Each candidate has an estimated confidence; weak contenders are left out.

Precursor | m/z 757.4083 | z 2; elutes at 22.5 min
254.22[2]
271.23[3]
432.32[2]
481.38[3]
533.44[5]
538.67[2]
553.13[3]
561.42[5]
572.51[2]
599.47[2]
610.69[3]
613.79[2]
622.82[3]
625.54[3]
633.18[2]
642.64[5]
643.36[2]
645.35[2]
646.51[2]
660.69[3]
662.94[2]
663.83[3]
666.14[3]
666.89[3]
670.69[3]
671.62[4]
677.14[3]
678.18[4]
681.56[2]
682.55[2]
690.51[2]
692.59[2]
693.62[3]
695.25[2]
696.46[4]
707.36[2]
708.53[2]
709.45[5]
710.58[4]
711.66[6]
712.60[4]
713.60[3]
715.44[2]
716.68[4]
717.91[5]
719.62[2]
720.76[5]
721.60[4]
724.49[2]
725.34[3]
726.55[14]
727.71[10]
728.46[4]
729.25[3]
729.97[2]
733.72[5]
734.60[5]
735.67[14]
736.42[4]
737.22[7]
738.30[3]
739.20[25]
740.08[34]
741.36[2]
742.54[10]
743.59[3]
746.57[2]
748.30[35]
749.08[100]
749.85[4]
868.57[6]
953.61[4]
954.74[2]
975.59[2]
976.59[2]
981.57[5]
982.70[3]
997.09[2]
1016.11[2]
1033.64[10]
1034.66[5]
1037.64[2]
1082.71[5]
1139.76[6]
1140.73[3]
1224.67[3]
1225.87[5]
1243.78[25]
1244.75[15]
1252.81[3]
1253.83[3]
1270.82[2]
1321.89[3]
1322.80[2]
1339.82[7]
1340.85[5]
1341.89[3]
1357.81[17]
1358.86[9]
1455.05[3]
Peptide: RNPIGSENITGISR
How sure: 0.99
Other contenders: n/a
Formula: C62H108N22O22 | Error: +0.8 ppm | Share of listed intensity explained: 33% | Organism: Staphylococcus aureus | Measured neutral mass: 1512.802 Da | Stretches of unproven order: P3-I4, E7-N8, S13-R14
Matched peaks:
748.30,parent-H2O++
1243.78,y12+
1357.81,y13+
1244.75,y12+ iso1
726.55,a7+
1033.64,y10+
742.54,y7-H2O+
1358.86,y13+ iso1
868.57,b8+
1139.76,b11+
1082.71,b10+
533.44,y5+
981.57,b9+
1034.66,y10+ iso1
953.61,a9+
481.38,b4+
982.70,b9+ iso1
1140.73,b11+ iso1
625.54,b6+
1252.81,b12+
1321.89,b13-H2O+
271.23,b2+
976.59,y9+
254.22,b2-NH3+
646.51,y6+
432.32,y4+

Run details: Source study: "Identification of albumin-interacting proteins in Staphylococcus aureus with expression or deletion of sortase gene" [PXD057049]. The sample analysed here came from Staphylococcus aureus. Sample conditions: genotype: srtA deletion; treatment: albumin bait; extract: albumin pull-down. The proteins had been digested by trypsin. These are CID spectra acquired on LTQ Orbitrap Elite. Fragments were measured at unit resolution, so match them within 0.5 m/z.